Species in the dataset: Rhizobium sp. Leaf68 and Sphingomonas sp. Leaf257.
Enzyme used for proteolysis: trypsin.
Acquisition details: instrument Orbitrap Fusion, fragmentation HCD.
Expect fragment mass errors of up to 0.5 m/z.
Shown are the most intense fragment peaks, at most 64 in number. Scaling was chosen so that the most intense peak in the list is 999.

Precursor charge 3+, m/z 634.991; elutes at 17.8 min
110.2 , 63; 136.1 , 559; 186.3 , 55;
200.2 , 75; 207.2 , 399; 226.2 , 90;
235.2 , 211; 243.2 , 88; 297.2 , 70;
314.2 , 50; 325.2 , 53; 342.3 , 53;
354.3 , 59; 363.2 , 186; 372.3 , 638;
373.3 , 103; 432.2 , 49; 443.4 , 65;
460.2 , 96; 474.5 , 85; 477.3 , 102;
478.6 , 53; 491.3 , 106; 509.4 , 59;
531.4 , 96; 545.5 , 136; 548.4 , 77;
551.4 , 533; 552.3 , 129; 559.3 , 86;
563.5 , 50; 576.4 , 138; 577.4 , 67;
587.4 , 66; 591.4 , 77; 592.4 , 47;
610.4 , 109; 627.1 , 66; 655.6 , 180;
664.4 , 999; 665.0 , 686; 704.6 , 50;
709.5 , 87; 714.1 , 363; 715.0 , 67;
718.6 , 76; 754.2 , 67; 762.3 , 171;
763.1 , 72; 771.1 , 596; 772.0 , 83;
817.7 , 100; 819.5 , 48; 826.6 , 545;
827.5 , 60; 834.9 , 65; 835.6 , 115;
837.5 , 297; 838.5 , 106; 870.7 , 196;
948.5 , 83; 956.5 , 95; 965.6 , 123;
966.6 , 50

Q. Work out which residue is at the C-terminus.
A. Lysine [K].

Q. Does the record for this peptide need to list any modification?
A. Nope.

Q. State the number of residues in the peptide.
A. 19 residues.

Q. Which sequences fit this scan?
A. YAQNVGPAHQGAVTHPGAK (0.99)

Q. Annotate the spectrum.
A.
m/z 664.4: y14++
m/z 372.3: y4
m/z 771.1: y16++
m/z 136.1: immonium Y
m/z 207.2: a2
m/z 714.1: y15++
m/z 837.5: y9
m/z 235.2: b2
m/z 870.7: y18++
m/z 363.2: b3
m/z 655.6: y14-H2O++
m/z 576.4: b5
m/z 965.6: y10
m/z 610.4: y6
m/z 838.5: y9 M+1
m/z 491.3: y5-H2O
m/z 373.3: y4 M+1
m/z 477.3: b4
m/z 460.2: b4-NH3
m/z 709.5: y7
m/z 559.3: b5-NH3
m/z 474.5: y10-H2O++
m/z 548.4: a5
m/z 200.2: y2-H2O
m/z 577.4: b5 M+1
m/z 587.4: y12++
m/z 354.3: y4-H2O
m/z 509.4: y5
m/z 966.6: y10 M+1

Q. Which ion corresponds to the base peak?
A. m/z 664.4 is y14++: the last 14 residues (GPAHQGAVTHPGAK), charge 2+.

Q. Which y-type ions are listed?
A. y4, y5, y6, y7, y9, y10, y12, y14, y15, y16 and y18.